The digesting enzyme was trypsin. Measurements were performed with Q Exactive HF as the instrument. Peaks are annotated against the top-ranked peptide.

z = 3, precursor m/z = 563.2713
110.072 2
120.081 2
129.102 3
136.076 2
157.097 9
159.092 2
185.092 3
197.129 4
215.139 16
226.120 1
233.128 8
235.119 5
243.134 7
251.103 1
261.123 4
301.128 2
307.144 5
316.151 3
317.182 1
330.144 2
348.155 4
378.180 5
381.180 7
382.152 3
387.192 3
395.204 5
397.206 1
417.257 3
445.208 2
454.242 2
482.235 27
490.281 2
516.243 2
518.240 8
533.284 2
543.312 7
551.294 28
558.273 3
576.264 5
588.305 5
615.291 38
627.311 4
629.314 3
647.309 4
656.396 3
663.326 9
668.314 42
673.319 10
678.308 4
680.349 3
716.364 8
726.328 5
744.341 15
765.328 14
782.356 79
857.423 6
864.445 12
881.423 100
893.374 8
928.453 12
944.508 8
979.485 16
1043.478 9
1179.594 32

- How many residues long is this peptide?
  Number of residues: 15.

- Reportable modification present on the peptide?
  Yes, as follows: oxidation on M13.

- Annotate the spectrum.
  y5+ 615.291, y11-CH4SO+ 1179.594, y5-CH4SO+ 551.294, y9-CH4SO+ 979.485, y6+ 744.341, y8+ 928.453, a2+ 157.097, y9+ 1043.478, y4+ 518.240, y3+ 381.180, y7+ 857.423, y6-H2O+ 726.328, b6-H2O+ 627.311, b2+ 185.092, y1-H2O+ 129.102, b4+ 445.208, y4-CH4SO+ 454.242, imm(Y) 136.076, imm(H) 110.072, y3-CH4SO+ 317.182

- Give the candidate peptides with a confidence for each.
  1. SPPYSLDALEPHM[Oxidation]SK (confidence 0.99)

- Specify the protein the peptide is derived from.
  superoxide dismutase (PPAR00522_LOCUS9956, A0A7S0YFL5, Polytomella parva), residues 35 to 49.